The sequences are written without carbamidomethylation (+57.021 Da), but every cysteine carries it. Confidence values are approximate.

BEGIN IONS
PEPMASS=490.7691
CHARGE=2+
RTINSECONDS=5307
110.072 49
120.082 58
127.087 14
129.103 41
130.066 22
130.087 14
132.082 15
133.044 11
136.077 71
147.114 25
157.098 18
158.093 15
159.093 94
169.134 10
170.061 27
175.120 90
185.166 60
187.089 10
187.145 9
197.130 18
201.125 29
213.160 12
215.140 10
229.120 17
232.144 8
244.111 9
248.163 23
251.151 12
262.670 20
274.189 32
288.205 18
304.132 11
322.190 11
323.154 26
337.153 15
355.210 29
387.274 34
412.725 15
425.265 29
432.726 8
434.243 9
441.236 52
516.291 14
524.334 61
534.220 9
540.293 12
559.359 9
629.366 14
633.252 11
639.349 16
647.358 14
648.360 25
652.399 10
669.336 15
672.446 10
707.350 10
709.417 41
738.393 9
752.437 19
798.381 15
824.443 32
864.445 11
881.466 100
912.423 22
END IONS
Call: VGNGEHIVR (0.99)
Mods: none
Chemical formula: C41H69N15O13
Mass error: +3.8 ppm
Intensity explained: 37%
Bonds covered: 6 of 8
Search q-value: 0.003
From protein: Uncharacterized protein (A0A8R1WFA7)
Location: 86-94
Species: Bombyx mori
Order taken from the database: N3-E5
Labelled peaks: y8 881.466 | y1 175.120 | y4 524.334 | y8++ 441.236 | imm H 110.072 | a2 129.103 | y3 387.274 | y7 824.443 | y2 274.189 | y4++ 262.670 | b2 157.098 | y7++ 412.725 | y1-NH3 158.093 | y8-NH3 864.445 | b7 707.350 | y8-NH3++ 432.726

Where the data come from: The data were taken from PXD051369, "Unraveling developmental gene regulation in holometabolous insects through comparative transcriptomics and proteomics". The sample analysed here came from Bombyx mori. Developmental time course of the silkworm Bombyx mori covering egg, larval, pupal and adult stages, profiled by paired proteomics and 3' RNA-seq from the same whole-animal samples. Five pooled replicates per timepoint were measured by label-free single-shot proteomics to characterise stage-specific protein dynamics and compare them with transcripts and with Drosophila melanogaster. Experimental condition: material: whole animal; time: egg, freshly laid (white); stage: egg. Peptides were generated by digestion with trypsin. Instrument used: Orbitrap Exploris 480. Fragmentation used: HCD.